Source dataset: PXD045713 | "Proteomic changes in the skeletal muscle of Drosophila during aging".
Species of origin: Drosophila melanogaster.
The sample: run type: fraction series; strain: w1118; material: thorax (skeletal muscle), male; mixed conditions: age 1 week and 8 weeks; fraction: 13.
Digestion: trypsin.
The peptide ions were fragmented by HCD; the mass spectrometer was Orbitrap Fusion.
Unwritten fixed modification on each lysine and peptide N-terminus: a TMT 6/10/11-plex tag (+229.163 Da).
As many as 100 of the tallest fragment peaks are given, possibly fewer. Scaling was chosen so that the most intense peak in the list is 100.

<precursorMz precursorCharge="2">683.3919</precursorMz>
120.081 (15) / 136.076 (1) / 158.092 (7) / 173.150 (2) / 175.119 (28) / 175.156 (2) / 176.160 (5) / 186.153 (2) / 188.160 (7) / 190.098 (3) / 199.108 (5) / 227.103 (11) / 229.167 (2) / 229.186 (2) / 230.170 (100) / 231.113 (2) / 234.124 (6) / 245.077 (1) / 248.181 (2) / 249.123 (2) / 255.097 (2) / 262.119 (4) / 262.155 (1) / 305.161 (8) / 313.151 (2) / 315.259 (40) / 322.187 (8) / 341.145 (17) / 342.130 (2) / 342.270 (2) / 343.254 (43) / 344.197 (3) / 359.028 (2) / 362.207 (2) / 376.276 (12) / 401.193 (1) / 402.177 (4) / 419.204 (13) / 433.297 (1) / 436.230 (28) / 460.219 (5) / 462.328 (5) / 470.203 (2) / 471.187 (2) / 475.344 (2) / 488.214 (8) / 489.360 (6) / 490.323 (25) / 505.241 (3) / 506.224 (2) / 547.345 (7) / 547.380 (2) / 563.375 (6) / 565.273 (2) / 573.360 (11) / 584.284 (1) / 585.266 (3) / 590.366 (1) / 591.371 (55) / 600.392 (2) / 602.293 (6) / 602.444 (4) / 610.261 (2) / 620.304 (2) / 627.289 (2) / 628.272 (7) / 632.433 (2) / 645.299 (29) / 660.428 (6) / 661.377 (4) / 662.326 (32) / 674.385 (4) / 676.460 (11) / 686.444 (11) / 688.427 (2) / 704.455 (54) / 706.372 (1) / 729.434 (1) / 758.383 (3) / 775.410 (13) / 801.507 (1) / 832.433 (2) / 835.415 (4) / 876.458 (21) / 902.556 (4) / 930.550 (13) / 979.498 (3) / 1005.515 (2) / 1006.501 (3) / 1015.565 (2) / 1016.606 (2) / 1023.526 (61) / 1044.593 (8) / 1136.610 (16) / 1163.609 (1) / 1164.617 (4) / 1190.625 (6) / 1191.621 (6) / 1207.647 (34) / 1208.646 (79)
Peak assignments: whole tag at 230.170, y8 at 1023.526, b3 at 591.371, b4 at 704.455, b1 at 343.254, a1 at 315.259, y5 at 662.326, y5-NH3 at 645.299, y1 at 175.119, y3 at 436.230, b2 at 490.323, y7 at 876.458, internal-PEN at 341.145, imm. F at 120.081, y6 at 775.410, y3-NH3 at 419.204, b6 at 930.550, b4-H2O at 686.444, b3-H2O at 573.360, a4 at 676.460, internal-PE at 227.103, y2-NH3 at 305.161, b7 at 1044.593, internal-PENF at 488.214, y2 at 322.187, y1-NH3 at 158.092, a3 at 563.375, internal-NF-CO at 234.124, a2 at 462.328, internal-PE-CO at 199.108, prec-H2O²⁺ at 674.385, a6 at 902.556, internal-NF at 262.119, y6-NH3 at 758.383, y8-NH3 at 1006.501, internal-FTL-H2O at 344.197, y8-H2O at 1005.515, internal-FT-H2O at 231.113, internal-FTL at 362.207, y4 at 565.273, internal-FT at 249.123, b5 at 801.507
Possible sequences:
1. IFTLPENFR (secure, 99%)
Backbone bonds with an ion: 8 of 8
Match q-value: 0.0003
Protein match: Persulfide dioxygenase ETHE1, mitochondrial (CG30022;CG30023, Q86PD3)
Species: Drosophila melanogaster
Precursor neutral mass: 1364.769 Da